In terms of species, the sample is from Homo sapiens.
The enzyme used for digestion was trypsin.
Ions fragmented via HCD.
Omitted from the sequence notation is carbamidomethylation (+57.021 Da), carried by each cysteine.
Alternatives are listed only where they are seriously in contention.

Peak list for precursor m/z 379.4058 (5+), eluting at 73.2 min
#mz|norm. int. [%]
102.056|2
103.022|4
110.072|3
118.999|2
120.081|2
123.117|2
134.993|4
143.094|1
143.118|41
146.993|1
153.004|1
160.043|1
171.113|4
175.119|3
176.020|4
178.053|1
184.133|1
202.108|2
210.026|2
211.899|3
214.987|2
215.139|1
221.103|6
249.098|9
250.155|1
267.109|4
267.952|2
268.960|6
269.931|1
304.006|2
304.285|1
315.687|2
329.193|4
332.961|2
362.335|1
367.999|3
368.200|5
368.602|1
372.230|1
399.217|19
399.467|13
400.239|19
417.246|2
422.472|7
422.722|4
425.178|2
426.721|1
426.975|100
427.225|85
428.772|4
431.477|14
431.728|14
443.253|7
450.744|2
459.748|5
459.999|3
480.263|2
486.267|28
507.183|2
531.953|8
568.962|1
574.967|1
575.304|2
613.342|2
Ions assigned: 102.056 immonium E | 110.072 immonium H | 143.118 a(2) | 171.113 b(2) | 175.119 y(1) | 315.687 y(5)^2 | 367.999 y(15)^5 | 368.200 y(15)^5 iso1 | 372.230 y(6)^2 | 400.239 y(10)^3 | 417.246 y(3) | 428.772 y(7)^2 | 443.253 y(11)^3 | 486.267 y(12)^3 | 531.953 y(13)^3 | 574.967 y(14)^3 | 575.304 y(14)^3 iso1 | 613.342 y(5)-NH3
Peptide: GLEHEEARDLLGRLER 0.99
Mods: none
Molecular formula: C79H133N27O27
Protein match: Zinc finger protein with KRAB and SCAN domains 8 (ZKSCAN8, Q15776)
Protein positions: 296-311
Observed mass: 1891.993 Da
Order not shown by the fragments: A7-D9, G12-R13, L14-E15